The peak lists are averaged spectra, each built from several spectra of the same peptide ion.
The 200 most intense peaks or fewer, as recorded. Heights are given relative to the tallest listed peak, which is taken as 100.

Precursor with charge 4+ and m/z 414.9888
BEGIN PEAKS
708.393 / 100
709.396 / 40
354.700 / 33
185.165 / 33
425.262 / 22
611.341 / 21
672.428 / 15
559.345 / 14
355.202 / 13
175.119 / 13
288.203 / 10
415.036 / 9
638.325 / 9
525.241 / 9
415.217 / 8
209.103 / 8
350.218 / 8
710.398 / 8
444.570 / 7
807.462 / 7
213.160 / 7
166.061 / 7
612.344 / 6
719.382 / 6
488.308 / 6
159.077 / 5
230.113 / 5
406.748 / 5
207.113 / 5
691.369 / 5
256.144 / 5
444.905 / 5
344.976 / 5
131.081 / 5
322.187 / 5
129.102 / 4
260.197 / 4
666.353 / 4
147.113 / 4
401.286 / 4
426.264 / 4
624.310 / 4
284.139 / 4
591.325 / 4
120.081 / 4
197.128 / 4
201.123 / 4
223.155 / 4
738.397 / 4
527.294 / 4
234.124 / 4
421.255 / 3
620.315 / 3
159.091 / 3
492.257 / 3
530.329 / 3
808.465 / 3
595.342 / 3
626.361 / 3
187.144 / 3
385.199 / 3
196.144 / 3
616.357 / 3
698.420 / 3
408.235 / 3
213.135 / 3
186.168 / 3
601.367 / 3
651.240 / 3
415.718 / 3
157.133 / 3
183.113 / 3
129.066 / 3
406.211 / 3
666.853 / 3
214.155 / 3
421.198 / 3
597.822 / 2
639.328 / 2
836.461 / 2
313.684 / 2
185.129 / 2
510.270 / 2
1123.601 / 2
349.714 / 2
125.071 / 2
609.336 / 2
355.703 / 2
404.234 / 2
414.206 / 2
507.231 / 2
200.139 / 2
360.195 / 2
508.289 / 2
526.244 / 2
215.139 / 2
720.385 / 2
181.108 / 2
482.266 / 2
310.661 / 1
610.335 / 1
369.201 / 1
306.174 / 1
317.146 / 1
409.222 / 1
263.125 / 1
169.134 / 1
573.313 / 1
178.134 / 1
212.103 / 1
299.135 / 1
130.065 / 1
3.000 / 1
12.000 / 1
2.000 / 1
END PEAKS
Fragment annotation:
175.119  y1 +R
288.203  y2 +L
425.262  y3 +H
213.135  y3^2
611.341  y4 +W
306.174  y4^2
708.393  y5 +P
354.700  y5^2
807.462  y6 +V
404.234  y6^2
1123.601  y9 +STQ
597.822  y10^2 +A
666.353  y11^2 +H
444.570  y11^3
482.266  y12^3 +I
213.160  b2 +LV
408.235  y3-NH3
691.369  y5-NH3
510.270  y8-NH3^2
185.165  a2
131.081  AS-CO internal
159.077  AS internal
169.134  VP-CO internal
181.108  HA-CO internal
197.128  VP internal
209.103  HA internal
212.103  TQ-H2O internal
230.113  TQ internal
256.144  PW-CO internal
284.139  PW internal
299.135  STQ-H2O internal
317.146  STQ internal
322.187  IHA internal
350.218  VIH internal
409.222  IHAS internal
421.198  PWH internal
421.255  VIHA internal
159.091  imm. W
186.168  a2 M+1
355.202  y5^2 M+1
355.703  y5^2 M+2
426.264  y3 M+1
444.905  y11^3 M+1
612.344  y4 M+1
666.853  y11^2 M+1
709.396  y5 M+1
710.398  y5 M+2
808.465  y6 M+1
Proposed sequence: LVIHASTQVPWHLR (0.99)
PTMs: none
Monoisotopic mass: 1655.9260 Da
Share of listed intensity explained: 65%
Cleavages seen: 10 of 13
Source protein: Probable hypoxanthine oxidase XdhD (xdhD, Q46814)
Position in protein: 407-420
Organism: Escherichia coli
Order not fixed by the main ion series: L1-V2, S6-Q8

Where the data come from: Sample from Escherichia coli. Fragmentation technique: HCD.